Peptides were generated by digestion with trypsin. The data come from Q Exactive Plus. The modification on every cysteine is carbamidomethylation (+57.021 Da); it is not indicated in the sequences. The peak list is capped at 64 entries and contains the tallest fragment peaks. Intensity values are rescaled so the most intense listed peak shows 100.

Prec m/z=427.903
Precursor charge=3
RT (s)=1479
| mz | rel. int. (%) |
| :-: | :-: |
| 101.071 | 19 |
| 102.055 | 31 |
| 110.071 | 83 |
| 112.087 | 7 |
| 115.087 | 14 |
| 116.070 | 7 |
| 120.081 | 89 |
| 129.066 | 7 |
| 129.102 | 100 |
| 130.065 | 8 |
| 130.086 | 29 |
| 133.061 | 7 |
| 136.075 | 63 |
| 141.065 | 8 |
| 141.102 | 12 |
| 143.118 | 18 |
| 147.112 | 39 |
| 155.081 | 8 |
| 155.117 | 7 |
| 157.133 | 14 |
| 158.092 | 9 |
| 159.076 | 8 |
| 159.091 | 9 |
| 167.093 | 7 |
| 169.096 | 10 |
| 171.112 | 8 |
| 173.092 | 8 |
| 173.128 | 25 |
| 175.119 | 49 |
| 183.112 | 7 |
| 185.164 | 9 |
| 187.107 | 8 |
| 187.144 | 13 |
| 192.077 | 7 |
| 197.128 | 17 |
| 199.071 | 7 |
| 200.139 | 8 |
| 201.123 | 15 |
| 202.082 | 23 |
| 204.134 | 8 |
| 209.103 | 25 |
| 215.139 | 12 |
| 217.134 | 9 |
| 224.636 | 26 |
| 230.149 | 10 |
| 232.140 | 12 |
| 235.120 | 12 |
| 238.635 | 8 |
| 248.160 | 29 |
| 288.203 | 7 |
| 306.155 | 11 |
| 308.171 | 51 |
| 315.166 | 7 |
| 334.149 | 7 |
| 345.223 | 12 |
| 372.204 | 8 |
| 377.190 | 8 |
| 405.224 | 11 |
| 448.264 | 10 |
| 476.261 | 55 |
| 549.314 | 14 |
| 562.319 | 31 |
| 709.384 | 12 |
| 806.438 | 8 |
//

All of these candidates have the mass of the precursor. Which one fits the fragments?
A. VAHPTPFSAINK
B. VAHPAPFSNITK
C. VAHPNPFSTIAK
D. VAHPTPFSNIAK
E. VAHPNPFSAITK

Final answer: B, VAHPAPFSNITK. Matching b and y ions: 4 for A, 10 for B, 4 for C, 4 for D and 5 for E.

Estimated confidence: near certain
Annotation: 129.102 = y_1-H2O | 120.081 = imm. F | 110.071 = imm. H | 476.261 = b_5 | 308.171 = b_3 | 147.112 = y_1 | 562.319 = y_5 | 130.086 = y_1-NH3 | 248.160 = y_2 | 209.103 = int AH | 202.082 = int SN | 143.118 = a_2 | 197.128 = int IT-H2O | 187.144 = int IT-CO | 235.120 = int HP | 141.102 = int PA-CO | 709.384 = y_6 | 215.139 = int IT | 306.155 = int AHP | 405.224 = b_4 | 448.264 = a_5 | 169.096 = int PA | 230.149 = y_2-H2O | 238.635 = b_5²⁺ | 171.112 = b_2 | 806.438 = y_7 | 377.190 = int AHPA | 315.166 = int SNI | 116.070 = y_2-NH3²⁺